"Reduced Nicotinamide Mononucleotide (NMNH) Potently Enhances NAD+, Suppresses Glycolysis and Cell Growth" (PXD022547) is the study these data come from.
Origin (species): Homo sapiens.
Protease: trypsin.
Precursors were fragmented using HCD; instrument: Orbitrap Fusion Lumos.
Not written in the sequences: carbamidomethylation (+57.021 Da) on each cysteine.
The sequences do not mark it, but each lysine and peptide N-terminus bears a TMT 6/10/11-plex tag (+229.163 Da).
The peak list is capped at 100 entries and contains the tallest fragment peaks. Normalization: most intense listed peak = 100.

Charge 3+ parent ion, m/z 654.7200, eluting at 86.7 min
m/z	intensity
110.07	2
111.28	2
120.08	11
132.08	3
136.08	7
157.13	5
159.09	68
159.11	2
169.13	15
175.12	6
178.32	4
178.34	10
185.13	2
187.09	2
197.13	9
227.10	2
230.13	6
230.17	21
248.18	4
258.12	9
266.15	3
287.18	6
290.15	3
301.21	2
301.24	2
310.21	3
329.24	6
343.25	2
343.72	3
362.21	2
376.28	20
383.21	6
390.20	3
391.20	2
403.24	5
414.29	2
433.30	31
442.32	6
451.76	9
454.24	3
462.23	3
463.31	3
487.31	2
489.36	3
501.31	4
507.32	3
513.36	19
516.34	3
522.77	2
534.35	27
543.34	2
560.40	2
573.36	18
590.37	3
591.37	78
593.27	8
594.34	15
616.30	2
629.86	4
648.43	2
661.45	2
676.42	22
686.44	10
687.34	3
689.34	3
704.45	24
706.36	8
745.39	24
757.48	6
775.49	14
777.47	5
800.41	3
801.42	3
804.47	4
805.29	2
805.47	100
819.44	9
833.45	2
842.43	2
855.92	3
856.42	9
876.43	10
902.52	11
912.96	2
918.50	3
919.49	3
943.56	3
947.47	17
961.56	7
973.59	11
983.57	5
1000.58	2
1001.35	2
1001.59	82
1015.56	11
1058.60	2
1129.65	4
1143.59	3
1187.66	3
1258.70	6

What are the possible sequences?
VLAYEPVWAIGTGK (99%)

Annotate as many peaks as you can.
[(136.08, "Y immonium"), (157.13, "internal-LA-CO"), (159.09, "W immonium"), (169.13, "internal-PV-CO"), (185.13, "internal-LA"), (197.13, "internal-PV"), (227.10, "internal-EP"), (230.13, "internal-WA-CO"), (230.17, "cleaved tag"), (258.12, "internal-WA"), (287.18, "y(4)-H2O^2+"), (301.24, "a(1)"), (329.24, "b(1)"), (343.72, "y(5)-H2O^2+"), (376.28, "y(1)"), (383.21, "internal-PVW"), (433.30, "y(2)"), (442.32, "b(2)"), (454.24, "internal-PVWA"), (513.36, "b(3)"), (516.34, "y(3)-H2O"), (534.35, "y(3)"), (573.36, "y(4)-H2O"), (591.37, "y(4)"), (648.43, "a(4)"), (676.42, "b(4)"), (686.44, "y(5)-H2O"), (704.45, "y(5)"), (757.48, "y(6)-H2O"), (775.49, "y(6)"), (777.47, "a(5)"), (805.47, "b(5)"), (902.52, "b(6)"), (943.56, "y(7)-H2O"), (961.56, "y(7)"), (973.59, "a(7)"), (983.57, "b(7)-H2O"), (1001.59, "b(7)"), (1187.66, "b(8)"), (1258.70, "b(9)")]